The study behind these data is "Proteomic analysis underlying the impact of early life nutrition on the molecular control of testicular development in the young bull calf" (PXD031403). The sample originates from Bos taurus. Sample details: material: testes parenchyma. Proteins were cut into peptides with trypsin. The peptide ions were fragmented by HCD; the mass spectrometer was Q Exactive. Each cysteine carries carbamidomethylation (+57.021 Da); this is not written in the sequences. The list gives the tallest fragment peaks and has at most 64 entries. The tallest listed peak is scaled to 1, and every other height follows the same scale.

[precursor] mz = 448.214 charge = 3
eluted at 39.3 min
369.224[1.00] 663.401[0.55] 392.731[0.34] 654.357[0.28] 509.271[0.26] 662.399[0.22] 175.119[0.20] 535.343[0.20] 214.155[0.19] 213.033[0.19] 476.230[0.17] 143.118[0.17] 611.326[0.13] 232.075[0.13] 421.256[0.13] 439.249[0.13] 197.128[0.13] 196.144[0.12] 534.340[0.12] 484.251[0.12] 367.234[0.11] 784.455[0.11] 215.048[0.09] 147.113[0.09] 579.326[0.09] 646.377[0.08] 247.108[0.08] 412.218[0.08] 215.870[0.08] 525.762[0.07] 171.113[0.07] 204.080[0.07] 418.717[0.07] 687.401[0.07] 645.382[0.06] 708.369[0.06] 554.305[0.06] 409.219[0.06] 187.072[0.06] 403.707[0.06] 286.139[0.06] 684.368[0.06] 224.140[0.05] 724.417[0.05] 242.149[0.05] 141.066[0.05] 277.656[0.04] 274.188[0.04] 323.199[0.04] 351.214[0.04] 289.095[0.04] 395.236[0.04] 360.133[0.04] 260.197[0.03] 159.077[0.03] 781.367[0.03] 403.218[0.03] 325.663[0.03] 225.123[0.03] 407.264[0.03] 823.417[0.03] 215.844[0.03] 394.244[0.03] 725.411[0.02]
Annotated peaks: 147.11 y1 | 418.72 y7^2+ | 476.23 y8^2+ | 525.76 y9^2+
Best hit: EYVDFEREAGK (confidence 90%)
PTMs: none
Elemental formula: C59H87N15O21
Order not fixed by the main ion series: E1-Y2, F5-G10